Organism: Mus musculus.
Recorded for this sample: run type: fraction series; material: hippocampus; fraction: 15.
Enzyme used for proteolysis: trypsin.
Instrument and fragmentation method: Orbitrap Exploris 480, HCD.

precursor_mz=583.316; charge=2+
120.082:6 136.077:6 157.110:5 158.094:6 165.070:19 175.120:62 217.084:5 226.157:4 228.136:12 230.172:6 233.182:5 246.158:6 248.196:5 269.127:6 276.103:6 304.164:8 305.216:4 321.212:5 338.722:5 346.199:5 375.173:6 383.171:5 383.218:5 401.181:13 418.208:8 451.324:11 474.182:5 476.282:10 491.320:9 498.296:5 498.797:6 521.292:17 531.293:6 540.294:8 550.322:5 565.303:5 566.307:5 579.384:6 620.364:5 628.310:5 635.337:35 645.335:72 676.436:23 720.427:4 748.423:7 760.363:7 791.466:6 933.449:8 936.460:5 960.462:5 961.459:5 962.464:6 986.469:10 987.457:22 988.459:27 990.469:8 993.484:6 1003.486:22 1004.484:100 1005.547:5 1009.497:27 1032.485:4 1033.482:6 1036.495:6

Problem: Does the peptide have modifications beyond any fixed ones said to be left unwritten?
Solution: Affirmative: a TMTpro tag on the N-terminus.

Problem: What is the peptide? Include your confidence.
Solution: [+304.2071]-TDNINER
Reliability: 99%
Also possible: n/a

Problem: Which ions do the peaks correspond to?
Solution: y1-H2O = 157.11, y1-NH3 = 158.09, y1 = 175.12, y2 = 304.16, intact tag = 305.22, y3-NH3 = 401.18, y3 = 418.21, b2 = 521.29, y4 = 531.29, y5-NH3 = 628.31, b3 = 635.34, y5 = 645.34, a4 = 720.43, b4 = 748.42, y6 = 760.36

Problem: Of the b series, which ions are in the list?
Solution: b2, b3 and b4.

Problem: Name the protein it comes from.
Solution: Intersectin-2 (Itsn2, Q9Z0R6), residues 1488 to 1494; it is shared, with other genes numbering 1.

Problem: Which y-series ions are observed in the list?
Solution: y1, y2, y3, y4, y5 and y6.